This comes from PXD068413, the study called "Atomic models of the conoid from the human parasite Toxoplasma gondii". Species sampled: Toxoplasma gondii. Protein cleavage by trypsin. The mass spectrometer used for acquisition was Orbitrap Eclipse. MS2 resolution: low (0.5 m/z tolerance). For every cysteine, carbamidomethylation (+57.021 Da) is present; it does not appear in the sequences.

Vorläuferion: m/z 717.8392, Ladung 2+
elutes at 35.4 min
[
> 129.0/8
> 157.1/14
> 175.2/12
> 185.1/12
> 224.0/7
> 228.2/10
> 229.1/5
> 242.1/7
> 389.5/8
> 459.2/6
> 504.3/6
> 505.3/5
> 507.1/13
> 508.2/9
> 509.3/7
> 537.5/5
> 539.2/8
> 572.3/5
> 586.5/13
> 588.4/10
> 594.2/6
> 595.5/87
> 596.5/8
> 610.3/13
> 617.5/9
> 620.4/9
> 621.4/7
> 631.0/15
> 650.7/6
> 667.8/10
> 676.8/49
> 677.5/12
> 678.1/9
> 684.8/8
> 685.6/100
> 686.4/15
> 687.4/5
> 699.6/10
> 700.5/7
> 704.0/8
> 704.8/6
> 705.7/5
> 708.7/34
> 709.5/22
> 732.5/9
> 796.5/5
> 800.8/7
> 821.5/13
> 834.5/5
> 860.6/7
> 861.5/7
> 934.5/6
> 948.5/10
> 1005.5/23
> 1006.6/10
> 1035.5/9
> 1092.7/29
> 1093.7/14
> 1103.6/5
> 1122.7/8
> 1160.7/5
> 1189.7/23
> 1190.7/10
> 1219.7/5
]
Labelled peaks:
389.5: y3
504.3: y4
617.5: y5
732.5: y6
948.5: y8
1005.5: y9
1092.7: y10
1189.7: y11
595.5: y11^2
631.0: y12^2
586.5: y11-H2O^2
157.1: b2-H2O
228.2: b3-H2O
459.2: a6
175.2: b2 or y1
708.7: precursor-H2O^2
1006.6: y9 13C
1093.7: y10 13C
1190.7: y11 13C
Call: SSAPSGSEDLDLTR
Confidence: confident
Elemental formula: C57H95N17O26 | Calculated mass: 1433.6634 Da | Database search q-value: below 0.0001 | Neutral mass: 1433.664 Da | Residues whose order the peaks leave open: S7-E8, L12-R14